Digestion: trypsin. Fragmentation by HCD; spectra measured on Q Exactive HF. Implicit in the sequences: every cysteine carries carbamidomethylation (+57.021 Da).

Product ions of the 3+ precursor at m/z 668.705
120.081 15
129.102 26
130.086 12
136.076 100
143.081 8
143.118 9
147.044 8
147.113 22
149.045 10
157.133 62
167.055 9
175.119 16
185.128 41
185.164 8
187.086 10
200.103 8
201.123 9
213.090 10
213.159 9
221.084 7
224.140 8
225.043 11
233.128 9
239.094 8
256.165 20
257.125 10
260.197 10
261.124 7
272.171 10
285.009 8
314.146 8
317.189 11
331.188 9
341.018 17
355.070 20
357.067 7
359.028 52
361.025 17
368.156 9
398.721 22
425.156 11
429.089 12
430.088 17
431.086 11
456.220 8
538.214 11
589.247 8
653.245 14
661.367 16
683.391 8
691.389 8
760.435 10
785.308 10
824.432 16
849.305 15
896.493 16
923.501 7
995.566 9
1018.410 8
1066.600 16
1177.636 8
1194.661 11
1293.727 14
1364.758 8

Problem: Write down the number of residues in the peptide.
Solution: It has 20 residues.

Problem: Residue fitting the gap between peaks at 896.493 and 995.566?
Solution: The interval measures 99.073 and matches valine (V), residue mass 99.068.

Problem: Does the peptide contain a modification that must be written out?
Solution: The answer is no.

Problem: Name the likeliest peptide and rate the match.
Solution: AIAAQNAAVQAVNAHSNILK, 99%

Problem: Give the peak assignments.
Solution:
129.102: y1-H2O
130.086: y1-NH3
147.113: y1
157.133: a2
185.128: b2
256.165: b3
257.125: internal NAA
260.197: y2
314.146: internal AQN
896.493: y8
995.566: y9
1066.600: y10
1177.636: y11-NH3
1194.661: y11
1293.727: y12
1364.758: y13

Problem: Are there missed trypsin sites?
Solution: Missed cleavages: none.